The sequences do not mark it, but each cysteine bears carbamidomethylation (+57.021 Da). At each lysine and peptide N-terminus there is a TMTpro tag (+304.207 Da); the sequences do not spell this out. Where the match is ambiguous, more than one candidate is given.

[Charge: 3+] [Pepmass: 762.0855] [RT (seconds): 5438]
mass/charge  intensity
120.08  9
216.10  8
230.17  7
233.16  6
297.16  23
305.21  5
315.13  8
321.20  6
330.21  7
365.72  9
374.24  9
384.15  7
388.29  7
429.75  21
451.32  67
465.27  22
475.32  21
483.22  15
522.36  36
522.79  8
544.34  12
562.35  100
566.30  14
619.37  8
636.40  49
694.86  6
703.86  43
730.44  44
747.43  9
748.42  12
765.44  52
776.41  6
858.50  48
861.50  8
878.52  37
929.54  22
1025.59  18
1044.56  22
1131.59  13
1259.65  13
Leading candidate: GLSPAQADSQFLENAK [almost certain, 99%]
Modifications: only the fixed ones | Elemental formula: C88[13C]14H164N22[15N]4O32 | Theoretical neutral mass: 2283.2356 Da | Precursor error: -0.4 ppm | Explained intensity: 79% | Cleavages seen: 13 of 15 | From protein: Band 4.1-like protein 2 (EPB41L2, O43491) | Protein's organism: Homo sapiens | Order not fixed by the main ion series: G1-L2, P4-A5
Ion assignments:
120.08,imm. F
216.10,int. SQ
297.16,int. PAQ
305.21,cleaved tag
315.13,int. QAD
451.32,y1
475.32,b2
483.22,int. PAQAD
522.36,y2
544.34,b3-H2O
562.35,b3
619.37,y3-NH3
636.40,y3
730.44,b5
747.43,y4-H2O
748.42,y4-NH3
765.44,y4
858.50,b6
861.50,y5-NH3
878.52,y5
929.54,b7
1025.59,y6
1044.56,b8
1131.59,b9
1259.65,b10

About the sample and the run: Sample from Homo sapiens. Conditions of this sample: strain: GSC456; material: glioblastoma stem cells; health: glioblastoma; fraction: 04. Digestion protease: trypsin. Instrument = Orbitrap Fusion Lumos; fragmentation = HCD.